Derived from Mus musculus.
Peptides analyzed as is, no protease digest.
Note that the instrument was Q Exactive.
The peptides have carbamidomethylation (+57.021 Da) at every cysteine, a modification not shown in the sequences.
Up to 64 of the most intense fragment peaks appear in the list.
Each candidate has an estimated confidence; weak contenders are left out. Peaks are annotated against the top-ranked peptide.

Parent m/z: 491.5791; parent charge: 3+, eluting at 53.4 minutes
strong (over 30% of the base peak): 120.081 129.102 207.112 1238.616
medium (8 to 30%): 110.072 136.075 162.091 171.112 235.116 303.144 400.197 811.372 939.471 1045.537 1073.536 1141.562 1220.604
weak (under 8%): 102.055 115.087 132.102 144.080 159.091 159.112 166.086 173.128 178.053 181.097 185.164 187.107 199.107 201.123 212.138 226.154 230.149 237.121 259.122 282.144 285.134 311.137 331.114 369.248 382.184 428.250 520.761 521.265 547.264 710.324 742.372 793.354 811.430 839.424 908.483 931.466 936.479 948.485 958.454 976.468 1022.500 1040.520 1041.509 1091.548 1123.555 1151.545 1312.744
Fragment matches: [(166.086, "y1"), (303.144, "y2"), (400.197, "y3"), (547.264, "y4"), (710.324, "y5"), (811.372, "y6"), (939.471, "y7"), (1040.520, "y8"), (520.761, "y8 2+"), (1141.562, "y9"), (1238.616, "y10"), (1073.536, "b9"), (285.134, "y2-H2O"), (382.184, "y3-H2O"), (1022.500, "y8-H2O"), (1123.555, "y9-H2O"), (1220.604, "y10-H2O"), (207.112, "a2"), (1045.537, "a9"), (171.112, "int PT-CO"), (181.097, "int PT-H2O"), (199.107, "int PT"), (212.138, "int TK-H2O"), (230.149, "int TK"), (311.137, "int YF"), (428.250, "int PTTK"), (110.072, "immonium H"), (120.081, "immonium F"), (136.075, "immonium Y")]
Proposed peptide: SFPTTKTYFPHF [very strong]
Modifications: none | Molecular formula: C73H97N15O18 | Calculated monoisotopic mass: 1471.7136 Da | Cleavages seen: 10 of 11 | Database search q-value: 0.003 | Neutral mass: 1471.715 Da | Order taken from the database: S1-F2